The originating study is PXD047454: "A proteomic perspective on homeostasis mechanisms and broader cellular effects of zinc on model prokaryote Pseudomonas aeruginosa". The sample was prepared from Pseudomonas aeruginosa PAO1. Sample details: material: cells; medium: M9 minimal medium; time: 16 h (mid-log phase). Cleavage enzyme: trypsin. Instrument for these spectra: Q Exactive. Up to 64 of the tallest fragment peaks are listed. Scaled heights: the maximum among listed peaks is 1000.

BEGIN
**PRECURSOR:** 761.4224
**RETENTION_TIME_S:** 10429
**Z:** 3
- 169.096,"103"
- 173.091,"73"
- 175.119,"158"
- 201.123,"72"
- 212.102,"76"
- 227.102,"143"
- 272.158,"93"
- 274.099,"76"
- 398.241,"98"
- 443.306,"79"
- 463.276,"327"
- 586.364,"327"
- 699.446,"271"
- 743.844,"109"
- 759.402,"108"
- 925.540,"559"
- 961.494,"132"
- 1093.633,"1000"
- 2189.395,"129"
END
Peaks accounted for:
175.119: y1
586.364: y6
699.446: y7
925.540: y9
463.276: y9++
1093.633: y11
173.091: b2
272.158: b3
169.096: int. PA
201.123: int. SL
227.102: int. PE
Best candidate: TAVGSFQGSLAGIPAPELGAAVIR
Certainty: 90%
Also possible: none
Modified residues: none
Elemental formula: C102H168N28O31
Calculated monoisotopic mass: 2281.2430 Da
Error: +1.0 ppm
Bonds covered: 7 of 23
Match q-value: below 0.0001
Organism: Pseudomonas aeruginosa
Neutral mass: 2281.245 Da